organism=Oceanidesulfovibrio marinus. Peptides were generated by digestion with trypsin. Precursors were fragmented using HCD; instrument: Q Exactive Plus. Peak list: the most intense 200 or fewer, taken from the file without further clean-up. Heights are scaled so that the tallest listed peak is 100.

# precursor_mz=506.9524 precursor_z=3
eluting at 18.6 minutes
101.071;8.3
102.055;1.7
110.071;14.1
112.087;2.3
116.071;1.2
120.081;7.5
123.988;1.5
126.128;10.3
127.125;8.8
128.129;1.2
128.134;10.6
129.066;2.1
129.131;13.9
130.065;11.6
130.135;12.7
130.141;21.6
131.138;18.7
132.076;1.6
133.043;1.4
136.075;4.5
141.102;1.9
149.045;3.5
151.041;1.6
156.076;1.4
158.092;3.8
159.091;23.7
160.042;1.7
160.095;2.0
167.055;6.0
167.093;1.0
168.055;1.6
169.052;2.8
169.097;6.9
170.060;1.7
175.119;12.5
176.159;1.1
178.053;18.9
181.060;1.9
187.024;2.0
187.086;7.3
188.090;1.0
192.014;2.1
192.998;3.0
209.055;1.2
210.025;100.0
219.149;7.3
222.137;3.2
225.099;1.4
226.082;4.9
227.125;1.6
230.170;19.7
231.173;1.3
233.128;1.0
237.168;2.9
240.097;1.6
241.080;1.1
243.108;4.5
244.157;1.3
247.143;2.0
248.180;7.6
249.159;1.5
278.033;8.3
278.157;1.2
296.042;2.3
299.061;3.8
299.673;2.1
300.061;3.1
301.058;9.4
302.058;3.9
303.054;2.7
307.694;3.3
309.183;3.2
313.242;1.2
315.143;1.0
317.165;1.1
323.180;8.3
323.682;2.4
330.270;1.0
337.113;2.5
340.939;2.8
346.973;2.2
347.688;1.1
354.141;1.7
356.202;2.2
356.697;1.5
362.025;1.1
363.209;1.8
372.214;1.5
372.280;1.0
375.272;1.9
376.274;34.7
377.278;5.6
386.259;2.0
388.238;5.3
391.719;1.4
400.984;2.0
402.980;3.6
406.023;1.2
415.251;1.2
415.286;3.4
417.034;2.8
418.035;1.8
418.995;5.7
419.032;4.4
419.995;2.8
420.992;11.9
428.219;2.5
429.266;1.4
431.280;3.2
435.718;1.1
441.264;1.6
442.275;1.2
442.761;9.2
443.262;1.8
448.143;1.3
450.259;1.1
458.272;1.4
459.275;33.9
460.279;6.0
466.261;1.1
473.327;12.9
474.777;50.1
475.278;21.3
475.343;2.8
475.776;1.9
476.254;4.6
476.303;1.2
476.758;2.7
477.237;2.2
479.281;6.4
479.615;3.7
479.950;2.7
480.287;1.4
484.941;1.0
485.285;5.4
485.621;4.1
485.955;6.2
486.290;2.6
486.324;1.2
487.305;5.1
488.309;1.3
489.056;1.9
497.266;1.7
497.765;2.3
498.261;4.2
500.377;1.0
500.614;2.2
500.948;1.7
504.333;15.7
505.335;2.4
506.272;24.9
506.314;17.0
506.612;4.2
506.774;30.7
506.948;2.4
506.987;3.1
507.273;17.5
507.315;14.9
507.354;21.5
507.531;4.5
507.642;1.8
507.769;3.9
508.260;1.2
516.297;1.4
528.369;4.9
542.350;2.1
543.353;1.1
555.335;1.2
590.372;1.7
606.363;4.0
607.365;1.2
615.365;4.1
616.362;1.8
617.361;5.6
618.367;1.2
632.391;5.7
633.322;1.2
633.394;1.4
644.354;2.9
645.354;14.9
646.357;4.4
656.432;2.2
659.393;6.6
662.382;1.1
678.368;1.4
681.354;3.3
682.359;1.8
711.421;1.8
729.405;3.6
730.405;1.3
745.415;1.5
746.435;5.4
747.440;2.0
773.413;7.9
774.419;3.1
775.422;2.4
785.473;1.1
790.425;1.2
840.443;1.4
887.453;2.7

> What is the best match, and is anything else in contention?
(tmt)-GTAWQNQQK(tmt) (confident)

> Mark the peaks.
376.274 y1; 459.275 b3; 159.091 Imm-W; 130.141 reporter; 230.170 tag ion; 131.138 reporter; 504.333 y2; 645.354 b4; 129.131 reporter; 130.135 reporter; 128.134 reporter; 126.128 reporter; 127.125 reporter; 101.071 Imm-Q; 773.413 b5; 460.279 b3 13C; 632.391 y3; 377.278 y1 13C; 617.361 a4; 746.435 y4; 388.238 b2; 487.305 y2-NH3; 646.357 b4 13C; 615.365 y3-NH3; 729.405 y4-NH3; 431.280 a3; 774.419 b5 13C; 887.453 b6; 506.948 precursor^3+; 775.422 b5 13C2; 505.335 y2 13C; 747.440 y4 13C; 160.095 Imm-W 13C; 441.264 b3-H2O; 745.415 a5; 633.394 y3 13C; 244.157 y2-NH3^2+; 231.173 tag ion 13C; 730.405 y4-NH3 13C; 488.309 y2-NH3 13C; 128.129 reporter; 486.324 y2-H2O; 618.367 a4 13C

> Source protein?
Hydroxylamine reductase (priS, A0ABX6NGL5), residues 289 to 297; number of other genes with the same peptide: 1.

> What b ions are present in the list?
b2, b3, b4, b5 and b6.